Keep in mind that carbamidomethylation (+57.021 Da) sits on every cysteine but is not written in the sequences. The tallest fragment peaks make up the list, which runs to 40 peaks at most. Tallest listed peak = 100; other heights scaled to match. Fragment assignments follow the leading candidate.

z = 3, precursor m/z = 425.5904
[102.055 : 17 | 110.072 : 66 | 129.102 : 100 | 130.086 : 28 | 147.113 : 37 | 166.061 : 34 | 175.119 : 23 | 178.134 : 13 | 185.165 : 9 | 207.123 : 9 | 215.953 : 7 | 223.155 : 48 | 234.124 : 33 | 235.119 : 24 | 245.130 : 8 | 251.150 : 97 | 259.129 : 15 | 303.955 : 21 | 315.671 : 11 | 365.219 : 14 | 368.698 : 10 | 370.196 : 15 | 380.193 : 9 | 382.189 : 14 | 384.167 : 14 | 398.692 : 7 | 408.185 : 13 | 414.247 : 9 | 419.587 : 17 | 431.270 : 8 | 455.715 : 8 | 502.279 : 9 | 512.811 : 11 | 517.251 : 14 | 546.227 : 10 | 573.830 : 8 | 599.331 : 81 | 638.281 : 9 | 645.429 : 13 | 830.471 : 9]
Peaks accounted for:
m/z 147.113: y1
m/z 645.429: y5
m/z 512.811: y8^2
m/z 251.150: b2
m/z 517.251: b4
m/z 259.129: b4^2
m/z 315.671: b5^2
m/z 380.193: b6^2
m/z 129.102: y1-H2O
m/z 130.086: y1-NH3
m/z 370.196: b3-H2O
m/z 223.155: a2
m/z 419.587: precursor-H2O^3
m/z 102.055: imm. E
m/z 110.072: imm. H
Candidate: HIHELEKIKK
Conf.: 99%
PTMs: none; Precursor error: -1.0 ppm; Matched intensity: 55%; Cleavages seen: 5 of 9; Neutral mass: 1273.749 Da

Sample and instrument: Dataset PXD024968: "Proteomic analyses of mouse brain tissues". The sample originates from Mus musculus. Proteins were cut into peptides with trypsin. The spectra come from Q Exactive HF, and fragmentation was by HCD.